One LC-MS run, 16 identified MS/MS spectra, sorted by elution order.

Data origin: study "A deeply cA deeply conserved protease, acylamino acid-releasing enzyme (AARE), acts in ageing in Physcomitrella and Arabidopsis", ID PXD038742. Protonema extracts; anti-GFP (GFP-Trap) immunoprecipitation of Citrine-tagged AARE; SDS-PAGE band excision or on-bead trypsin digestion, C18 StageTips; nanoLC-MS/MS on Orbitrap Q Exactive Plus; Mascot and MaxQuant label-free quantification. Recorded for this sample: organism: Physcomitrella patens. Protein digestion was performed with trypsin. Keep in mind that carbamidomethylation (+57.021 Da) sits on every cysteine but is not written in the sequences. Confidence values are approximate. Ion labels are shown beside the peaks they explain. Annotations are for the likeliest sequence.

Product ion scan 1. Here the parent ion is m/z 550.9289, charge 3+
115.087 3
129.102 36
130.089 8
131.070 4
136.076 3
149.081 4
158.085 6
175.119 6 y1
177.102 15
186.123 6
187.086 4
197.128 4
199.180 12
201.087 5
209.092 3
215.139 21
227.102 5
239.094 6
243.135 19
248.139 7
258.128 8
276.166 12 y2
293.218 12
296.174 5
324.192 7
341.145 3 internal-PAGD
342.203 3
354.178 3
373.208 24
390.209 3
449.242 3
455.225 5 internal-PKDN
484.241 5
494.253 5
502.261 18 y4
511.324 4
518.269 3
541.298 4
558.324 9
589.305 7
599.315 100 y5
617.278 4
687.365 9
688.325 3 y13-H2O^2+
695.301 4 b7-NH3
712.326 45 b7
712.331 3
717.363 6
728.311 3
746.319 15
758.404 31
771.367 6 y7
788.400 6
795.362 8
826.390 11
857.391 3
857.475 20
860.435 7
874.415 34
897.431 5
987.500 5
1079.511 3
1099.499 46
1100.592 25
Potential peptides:
1) AGEPKDNPAGDPPETR (confidence 0.90)
PTMs: none
Matched intensity: 28%
Bond coverage: 6 of 15
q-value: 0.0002

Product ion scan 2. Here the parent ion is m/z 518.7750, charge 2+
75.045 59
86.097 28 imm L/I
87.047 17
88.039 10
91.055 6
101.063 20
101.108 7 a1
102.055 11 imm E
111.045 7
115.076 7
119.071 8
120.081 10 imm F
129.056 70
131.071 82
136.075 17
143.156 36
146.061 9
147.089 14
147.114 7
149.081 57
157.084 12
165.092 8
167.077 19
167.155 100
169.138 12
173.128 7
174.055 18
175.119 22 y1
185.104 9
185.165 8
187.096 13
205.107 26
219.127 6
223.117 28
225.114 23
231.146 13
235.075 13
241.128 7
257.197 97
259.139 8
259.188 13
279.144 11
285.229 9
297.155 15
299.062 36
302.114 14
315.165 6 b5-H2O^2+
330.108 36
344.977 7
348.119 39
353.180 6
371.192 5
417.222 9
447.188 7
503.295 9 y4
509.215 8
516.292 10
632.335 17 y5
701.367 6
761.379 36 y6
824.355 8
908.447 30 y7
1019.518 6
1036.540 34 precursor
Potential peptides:
1) KFEELQSR (confidence 0.90)
PTMs: none
Matched intensity: 16%
Bond coverage: 5 of 7
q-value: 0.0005

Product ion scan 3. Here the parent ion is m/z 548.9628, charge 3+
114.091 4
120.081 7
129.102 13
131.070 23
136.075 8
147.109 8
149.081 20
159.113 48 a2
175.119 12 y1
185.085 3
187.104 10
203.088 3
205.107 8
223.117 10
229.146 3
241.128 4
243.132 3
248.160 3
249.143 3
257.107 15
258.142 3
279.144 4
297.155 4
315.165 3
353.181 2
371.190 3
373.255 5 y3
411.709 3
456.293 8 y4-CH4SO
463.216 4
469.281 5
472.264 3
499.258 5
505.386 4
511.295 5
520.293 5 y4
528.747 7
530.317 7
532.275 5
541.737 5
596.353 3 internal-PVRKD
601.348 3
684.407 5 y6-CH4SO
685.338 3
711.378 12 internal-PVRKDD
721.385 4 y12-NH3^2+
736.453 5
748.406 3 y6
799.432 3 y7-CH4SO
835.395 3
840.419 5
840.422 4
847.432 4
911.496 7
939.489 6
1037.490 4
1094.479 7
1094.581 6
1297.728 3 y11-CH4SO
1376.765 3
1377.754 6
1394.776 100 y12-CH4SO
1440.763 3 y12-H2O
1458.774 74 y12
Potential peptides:
1) SVPVRKDDEVM(+15.99)VVR (confidence 0.90)
PTMs: oxidation on M11
Matched intensity: 50%
Bond coverage: 5 of 13
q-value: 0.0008

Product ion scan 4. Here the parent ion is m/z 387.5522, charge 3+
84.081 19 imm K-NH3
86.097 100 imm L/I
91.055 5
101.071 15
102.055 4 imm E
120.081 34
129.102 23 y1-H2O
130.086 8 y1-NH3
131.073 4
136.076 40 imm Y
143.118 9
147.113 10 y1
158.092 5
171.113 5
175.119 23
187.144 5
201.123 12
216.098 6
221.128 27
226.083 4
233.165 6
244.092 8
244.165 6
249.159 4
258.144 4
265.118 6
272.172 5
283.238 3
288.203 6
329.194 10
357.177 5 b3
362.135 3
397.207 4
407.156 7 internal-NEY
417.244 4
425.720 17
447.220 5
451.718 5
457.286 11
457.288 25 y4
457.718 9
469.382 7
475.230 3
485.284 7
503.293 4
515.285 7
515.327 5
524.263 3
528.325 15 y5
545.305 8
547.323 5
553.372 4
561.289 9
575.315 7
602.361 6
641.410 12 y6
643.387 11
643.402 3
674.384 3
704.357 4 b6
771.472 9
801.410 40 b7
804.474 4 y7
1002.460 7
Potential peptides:
1) INEYLAPGRK (confidence 0.99)
PTMs: none
Matched intensity: 45%
Bond coverage: 6 of 9
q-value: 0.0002

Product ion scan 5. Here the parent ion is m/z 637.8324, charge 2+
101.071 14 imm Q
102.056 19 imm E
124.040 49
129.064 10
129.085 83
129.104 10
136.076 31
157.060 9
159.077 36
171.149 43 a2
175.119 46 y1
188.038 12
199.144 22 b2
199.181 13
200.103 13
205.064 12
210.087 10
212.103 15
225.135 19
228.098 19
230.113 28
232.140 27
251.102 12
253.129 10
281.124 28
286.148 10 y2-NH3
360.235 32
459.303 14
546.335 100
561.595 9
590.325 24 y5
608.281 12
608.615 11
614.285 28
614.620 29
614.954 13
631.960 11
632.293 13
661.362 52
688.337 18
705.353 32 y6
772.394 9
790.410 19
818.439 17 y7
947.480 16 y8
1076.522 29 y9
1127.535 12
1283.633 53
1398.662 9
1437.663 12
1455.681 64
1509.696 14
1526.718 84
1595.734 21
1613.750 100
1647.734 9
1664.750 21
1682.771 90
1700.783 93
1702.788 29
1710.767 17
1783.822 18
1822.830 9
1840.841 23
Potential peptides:
1) VVEEIDTSVQR (confidence 0.90)
PTMs: none
Matched intensity: 15%
Bond coverage: 6 of 10
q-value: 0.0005

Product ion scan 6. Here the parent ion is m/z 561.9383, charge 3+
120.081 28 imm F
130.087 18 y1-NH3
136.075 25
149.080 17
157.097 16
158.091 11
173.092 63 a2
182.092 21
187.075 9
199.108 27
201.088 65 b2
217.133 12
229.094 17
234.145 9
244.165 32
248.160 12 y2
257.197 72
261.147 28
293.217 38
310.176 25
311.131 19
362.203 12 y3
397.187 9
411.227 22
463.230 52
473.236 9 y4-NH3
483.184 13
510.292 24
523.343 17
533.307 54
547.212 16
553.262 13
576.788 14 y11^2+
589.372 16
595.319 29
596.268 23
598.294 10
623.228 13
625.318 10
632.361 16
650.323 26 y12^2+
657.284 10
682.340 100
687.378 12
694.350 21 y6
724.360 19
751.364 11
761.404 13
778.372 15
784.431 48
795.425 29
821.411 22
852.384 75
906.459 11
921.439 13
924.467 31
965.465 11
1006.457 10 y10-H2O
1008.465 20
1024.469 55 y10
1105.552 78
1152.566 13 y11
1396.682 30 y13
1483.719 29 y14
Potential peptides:
1) AESPFKGGSEGFQNTK (confidence 0.99)
PTMs: none
Matched intensity: 25%
Bond coverage: 8 of 15
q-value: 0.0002

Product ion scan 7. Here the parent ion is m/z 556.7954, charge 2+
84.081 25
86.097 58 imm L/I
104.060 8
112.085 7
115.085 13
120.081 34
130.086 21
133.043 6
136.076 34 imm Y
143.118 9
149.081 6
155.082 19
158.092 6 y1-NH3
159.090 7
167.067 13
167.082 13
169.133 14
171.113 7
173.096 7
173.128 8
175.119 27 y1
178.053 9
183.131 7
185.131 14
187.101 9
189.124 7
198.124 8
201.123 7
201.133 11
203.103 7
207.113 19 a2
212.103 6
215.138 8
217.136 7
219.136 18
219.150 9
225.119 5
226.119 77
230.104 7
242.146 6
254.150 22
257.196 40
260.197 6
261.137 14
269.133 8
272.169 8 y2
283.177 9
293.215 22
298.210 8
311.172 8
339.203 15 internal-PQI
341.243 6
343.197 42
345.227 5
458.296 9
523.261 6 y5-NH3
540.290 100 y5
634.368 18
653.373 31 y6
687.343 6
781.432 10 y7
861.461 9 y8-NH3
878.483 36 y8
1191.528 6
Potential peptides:
1) AYPQIPGNPR (confidence 0.99)
PTMs: none
Matched intensity: 35%
Bond coverage: 6 of 9
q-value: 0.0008

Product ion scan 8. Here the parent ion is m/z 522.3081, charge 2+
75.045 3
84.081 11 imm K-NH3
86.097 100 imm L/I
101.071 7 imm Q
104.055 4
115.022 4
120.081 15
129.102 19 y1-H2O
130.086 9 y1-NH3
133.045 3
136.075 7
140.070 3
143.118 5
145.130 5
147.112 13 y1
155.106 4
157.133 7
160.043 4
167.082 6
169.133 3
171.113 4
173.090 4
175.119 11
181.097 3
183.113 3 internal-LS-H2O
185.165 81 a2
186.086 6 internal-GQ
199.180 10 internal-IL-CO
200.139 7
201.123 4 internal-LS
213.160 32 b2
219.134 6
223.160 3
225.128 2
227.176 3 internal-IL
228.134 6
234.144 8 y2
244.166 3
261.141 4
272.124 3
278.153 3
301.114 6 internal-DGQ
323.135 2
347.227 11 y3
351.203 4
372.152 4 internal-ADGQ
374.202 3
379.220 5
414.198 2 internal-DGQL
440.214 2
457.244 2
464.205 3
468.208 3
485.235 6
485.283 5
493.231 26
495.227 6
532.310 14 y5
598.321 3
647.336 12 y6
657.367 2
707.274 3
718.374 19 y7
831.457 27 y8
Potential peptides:
1) VILADGQLSK (confidence 0.99)
PTMs: none
Matched intensity: 66%
Bond coverage: 7 of 9
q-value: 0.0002

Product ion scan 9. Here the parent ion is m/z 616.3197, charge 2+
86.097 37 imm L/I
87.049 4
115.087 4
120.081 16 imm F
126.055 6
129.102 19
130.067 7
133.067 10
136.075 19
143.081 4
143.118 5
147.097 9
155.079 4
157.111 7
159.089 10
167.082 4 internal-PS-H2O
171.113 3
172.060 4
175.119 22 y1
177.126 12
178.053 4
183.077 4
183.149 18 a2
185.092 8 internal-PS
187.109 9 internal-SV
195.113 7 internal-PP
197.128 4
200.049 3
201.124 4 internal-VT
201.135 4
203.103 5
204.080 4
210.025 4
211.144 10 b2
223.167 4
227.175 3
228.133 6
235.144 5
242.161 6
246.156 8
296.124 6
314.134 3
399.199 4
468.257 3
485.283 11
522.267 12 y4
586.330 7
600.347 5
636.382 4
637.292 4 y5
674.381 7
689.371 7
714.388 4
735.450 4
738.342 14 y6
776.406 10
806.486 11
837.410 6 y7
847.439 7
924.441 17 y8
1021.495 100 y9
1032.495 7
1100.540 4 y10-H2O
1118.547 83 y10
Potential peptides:
1) IPPSVTDEAFR (confidence 0.99)
PTMs: none
Matched intensity: 56%
Bond coverage: 8 of 10
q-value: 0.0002

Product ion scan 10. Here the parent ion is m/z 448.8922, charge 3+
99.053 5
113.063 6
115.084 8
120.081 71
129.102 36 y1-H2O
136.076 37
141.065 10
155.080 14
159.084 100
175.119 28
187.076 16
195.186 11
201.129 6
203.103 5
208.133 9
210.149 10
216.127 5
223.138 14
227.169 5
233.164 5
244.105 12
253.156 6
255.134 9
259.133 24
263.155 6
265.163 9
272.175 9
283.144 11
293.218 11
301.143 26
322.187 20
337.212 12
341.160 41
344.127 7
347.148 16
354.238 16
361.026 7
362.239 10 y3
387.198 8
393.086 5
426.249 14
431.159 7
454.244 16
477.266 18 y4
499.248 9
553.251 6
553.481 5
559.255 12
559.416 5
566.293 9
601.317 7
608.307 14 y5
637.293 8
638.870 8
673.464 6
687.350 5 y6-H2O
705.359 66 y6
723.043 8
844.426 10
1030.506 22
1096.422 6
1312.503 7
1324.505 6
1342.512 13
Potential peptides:
1) DAPGWIPMDSKK (confidence 0.90)
PTMs: none
Matched intensity: 16%
Bond coverage: 4 of 11
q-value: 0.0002

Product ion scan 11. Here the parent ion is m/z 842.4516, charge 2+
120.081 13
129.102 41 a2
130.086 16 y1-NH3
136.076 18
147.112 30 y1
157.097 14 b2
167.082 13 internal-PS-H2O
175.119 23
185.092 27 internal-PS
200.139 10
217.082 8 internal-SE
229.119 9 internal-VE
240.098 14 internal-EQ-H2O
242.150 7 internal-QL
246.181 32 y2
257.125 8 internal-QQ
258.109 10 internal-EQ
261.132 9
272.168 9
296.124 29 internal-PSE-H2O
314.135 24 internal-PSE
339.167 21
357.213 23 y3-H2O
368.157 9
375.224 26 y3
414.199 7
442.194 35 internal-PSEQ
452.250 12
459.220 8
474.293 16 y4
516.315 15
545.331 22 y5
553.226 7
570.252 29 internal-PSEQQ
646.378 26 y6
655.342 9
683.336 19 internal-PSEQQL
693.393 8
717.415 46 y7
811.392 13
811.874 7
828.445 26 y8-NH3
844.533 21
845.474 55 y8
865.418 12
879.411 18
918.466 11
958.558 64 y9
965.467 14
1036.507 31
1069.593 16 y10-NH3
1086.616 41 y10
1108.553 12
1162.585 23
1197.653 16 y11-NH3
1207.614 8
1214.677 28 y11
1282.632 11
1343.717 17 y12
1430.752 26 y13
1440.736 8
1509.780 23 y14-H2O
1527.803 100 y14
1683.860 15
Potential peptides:
1) GVPSEQQLQATAVEVK (confidence 0.99)
PTMs: none
Matched intensity: 71%
Bond coverage: 14 of 15
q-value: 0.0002

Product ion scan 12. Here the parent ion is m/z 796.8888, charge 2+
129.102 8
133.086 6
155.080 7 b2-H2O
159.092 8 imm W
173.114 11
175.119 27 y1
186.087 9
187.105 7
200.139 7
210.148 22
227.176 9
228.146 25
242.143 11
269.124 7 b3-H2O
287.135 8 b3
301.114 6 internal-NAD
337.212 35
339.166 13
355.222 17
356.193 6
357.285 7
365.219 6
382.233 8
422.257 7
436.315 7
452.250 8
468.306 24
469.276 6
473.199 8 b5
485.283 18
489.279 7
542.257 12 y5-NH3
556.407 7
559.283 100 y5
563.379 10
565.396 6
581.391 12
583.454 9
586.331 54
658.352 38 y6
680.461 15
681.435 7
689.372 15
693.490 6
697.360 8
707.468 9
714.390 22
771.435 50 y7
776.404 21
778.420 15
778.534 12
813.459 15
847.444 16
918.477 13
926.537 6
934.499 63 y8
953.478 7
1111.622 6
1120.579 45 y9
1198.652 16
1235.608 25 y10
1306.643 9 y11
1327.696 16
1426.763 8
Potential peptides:
1) ATNADWYLVPASER (confidence 0.99)
PTMs: none
Matched intensity: 40%
Bond coverage: 8 of 13
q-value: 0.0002

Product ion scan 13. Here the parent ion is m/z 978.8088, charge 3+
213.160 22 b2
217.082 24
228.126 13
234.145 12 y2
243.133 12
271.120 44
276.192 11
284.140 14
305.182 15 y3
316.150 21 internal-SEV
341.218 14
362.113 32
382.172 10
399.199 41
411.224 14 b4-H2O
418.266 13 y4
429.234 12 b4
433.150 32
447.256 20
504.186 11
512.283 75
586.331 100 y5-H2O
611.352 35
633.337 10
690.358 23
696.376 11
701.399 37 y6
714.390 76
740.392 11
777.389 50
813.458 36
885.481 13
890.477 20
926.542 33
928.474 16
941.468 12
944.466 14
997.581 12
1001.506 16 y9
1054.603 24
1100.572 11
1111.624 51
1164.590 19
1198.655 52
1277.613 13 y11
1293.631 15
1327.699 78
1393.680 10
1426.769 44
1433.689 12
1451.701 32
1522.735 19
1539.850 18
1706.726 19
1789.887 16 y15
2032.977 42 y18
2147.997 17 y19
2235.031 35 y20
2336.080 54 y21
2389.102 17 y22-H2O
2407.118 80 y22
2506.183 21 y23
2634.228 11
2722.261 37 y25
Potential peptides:
1) VLSEVATSDAGDENRIFEGNEPWLASK (confidence 0.99)
PTMs: none
Matched intensity: 34%
Bond coverage: 14 of 26
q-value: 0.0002

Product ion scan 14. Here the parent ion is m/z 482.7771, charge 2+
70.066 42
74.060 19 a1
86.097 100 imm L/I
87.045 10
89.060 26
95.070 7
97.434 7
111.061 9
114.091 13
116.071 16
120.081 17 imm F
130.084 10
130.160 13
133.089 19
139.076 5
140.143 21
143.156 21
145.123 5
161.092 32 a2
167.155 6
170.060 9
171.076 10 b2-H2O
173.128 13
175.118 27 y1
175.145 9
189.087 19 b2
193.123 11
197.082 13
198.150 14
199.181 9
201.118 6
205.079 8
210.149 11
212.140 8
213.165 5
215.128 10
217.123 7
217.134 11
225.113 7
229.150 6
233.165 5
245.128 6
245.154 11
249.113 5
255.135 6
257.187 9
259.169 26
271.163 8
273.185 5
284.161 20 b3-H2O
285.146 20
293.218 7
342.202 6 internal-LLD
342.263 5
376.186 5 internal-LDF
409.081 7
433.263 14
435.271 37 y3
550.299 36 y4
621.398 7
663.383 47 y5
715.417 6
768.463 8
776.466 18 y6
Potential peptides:
1) TSLLDFIR (confidence 0.99)
PTMs: none
Matched intensity: 42%
Bond coverage: 5 of 7
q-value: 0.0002

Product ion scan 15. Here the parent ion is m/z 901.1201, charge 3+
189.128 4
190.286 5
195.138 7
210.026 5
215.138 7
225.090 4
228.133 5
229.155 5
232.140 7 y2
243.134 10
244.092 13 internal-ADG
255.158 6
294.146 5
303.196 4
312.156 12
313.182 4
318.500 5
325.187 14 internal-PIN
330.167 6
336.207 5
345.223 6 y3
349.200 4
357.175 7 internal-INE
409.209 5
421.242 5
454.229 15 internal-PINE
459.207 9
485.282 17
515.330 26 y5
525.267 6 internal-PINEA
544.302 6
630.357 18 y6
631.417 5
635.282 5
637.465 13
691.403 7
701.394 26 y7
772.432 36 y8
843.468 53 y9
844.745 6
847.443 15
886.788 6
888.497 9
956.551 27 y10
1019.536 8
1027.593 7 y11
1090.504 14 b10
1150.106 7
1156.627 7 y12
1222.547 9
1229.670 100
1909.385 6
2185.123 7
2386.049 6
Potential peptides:
1) VLIEAYDNGDMPINEALAAADGILGR (confidence 0.90)
PTMs: none
Matched intensity: 44%
Bond coverage: 11 of 25
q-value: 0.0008

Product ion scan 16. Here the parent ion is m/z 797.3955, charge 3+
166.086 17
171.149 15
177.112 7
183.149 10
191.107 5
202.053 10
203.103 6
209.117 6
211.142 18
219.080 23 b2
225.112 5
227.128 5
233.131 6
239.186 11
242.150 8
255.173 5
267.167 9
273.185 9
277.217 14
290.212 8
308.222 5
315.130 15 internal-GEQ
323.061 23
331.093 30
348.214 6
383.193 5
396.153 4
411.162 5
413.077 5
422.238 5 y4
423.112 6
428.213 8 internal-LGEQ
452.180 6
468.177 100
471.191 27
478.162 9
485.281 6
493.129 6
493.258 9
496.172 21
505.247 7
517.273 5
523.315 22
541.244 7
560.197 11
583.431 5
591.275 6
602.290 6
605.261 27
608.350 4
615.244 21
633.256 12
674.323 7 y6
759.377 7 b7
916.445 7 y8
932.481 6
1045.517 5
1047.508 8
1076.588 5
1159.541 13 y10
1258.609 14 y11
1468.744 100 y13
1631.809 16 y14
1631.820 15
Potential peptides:
1) AM(+15.99)LGEQLYPLVDQLEHDFAGK (confidence 0.90)
PTMs: oxidation on M2
Matched intensity: 26%
Bond coverage: 8 of 20
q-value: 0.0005